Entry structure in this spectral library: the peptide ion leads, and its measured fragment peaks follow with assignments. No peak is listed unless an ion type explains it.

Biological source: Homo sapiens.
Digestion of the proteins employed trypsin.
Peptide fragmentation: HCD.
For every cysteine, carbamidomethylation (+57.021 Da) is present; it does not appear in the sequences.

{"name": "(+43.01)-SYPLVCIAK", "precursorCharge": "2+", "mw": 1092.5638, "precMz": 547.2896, "ions": [[103.051, 0.01, "a1"], [129.102, 0.04, "y1-H2O"], [130.087, 0.03, "y1-NH3"], [131.045, 0.02, "b1"], [136.076, 1.00, "imm(Y)"], [147.113, 0.05, "y1"], [183.149, 0.17, "internal PL-CO"], [211.144, 0.13, "internal PL"], [218.150, 0.06, "y2"], [246.127, 0.04, "internal CI-CO"], [260.106, 0.04, "internal VC"], [274.122, 0.03, "internal CI"], [276.098, 0.06, "b2-H2O"], [294.109, 0.01, "b2"], [310.212, 0.07, "internal PLV"], [331.234, 0.03, "y3"], [345.159, 0.03, "internal CIA"], [373.190, 0.06, "internal LVC"], [391.162, 0.01, "b3"], [400.738, 0.22, "y7++"], [444.227, 0.01, "internal VCIA"], [470.243, 0.11, "internal PLVC"], [491.264, 0.13, "y4"], [583.325, 0.05, "internal PLVCI"], [590.332, 0.20, "y5"], [654.360, 0.03, "internal PLVCIA"], [703.417, 0.17, "y6"], [800.469, 0.28, "y7"]]}
Confidence: very high, 99%

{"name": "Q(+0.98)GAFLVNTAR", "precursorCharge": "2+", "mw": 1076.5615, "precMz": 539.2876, "ions": [[120.081, 0.59, "imm(F)"], [129.066, 0.03, "internal GA"], [169.061, 0.07, "b2-H2O"], [175.119, 0.05, "y1"], [187.071, 0.28, "b2"], [229.130, 0.04, "y2-NH3"], [240.099, 0.06, "b3-H2O"], [246.153, 0.04, "y2"], [258.108, 0.15, "b3"], [276.133, 0.23, "internal GAF"], [444.220, 0.05, "y4-NH3"], [461.246, 0.50, "y4"], [560.315, 1.00, "y5"], [673.399, 0.66, "y6"], [820.467, 0.45, "y7"], [891.511, 0.13, "y8"]]}
Confidence: very high, 99%

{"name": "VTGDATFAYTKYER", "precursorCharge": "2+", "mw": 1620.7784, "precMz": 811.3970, "ions": [[120.081, 0.10, "imm(F)"], [173.129, 0.45, "a2"], [175.119, 0.36, "y1"], [183.113, 0.10, "b2-H2O"], [201.124, 0.39, "b2"], [240.135, 0.11, "b3-H2O"], [244.093, 0.10, "internal GDA"], [274.104, 0.46, "internal TGD"], [320.161, 0.10, "internal ATF"], [345.141, 0.26, "internal TGDA"], [373.173, 0.10, "b4"], [467.227, 0.20, "y3"], [595.320, 0.21, "y4"], [696.368, 0.40, "y5"], [859.432, 0.62, "y6"], [930.469, 1.00, "y7"], [1077.537, 0.85, "y8"], [1178.585, 0.57, "y9"], [1249.626, 0.31, "y10"], [1421.671, 0.33, "y12"]]}
Confidence: very high, 99%